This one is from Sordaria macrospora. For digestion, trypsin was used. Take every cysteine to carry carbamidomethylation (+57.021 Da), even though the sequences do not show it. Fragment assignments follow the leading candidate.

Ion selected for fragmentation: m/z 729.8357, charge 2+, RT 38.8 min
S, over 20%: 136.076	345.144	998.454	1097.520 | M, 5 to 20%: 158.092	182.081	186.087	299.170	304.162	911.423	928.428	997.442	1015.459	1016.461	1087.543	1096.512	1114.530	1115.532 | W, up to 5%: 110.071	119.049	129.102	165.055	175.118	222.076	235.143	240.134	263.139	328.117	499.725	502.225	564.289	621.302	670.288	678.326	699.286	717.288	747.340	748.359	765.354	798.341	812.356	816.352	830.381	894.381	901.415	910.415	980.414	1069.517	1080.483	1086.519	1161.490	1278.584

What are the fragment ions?
136.08 = immonium Y; 345.14 = y2; 997.44 = b11-H2O; 182.08 = y1; 186.09 = b2; 1015.46 = b11; 1096.51 = b12-H2O; 158.09 = a2; 1114.53 = b12; 928.43 = b10; 299.17 = b3; 564.29 = b6; 765.35 = b9; 235.14 = int. VY-CO; 110.07 = immonium H; 910.42 = b10-H2O; 263.14 = int. VY; 621.30 = b7; 499.73 = b11-NH3²⁺; 678.33 = b8

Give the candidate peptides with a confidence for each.
NAIGAHGGSYSVYY (confidence 99%)

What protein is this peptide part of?
GTP cyclohydrolase II (SMACR_07018, A0A8S8ZCW7), residues 138 to 151.

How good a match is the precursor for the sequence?
The calculated m/z equals 729.8360; accordingly, the error equals -0.5 ppm.

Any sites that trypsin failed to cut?
Count: 0.

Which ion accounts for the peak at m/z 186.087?
m/z 186.087, ion b2, the first 2 residues (NA), charge 1+.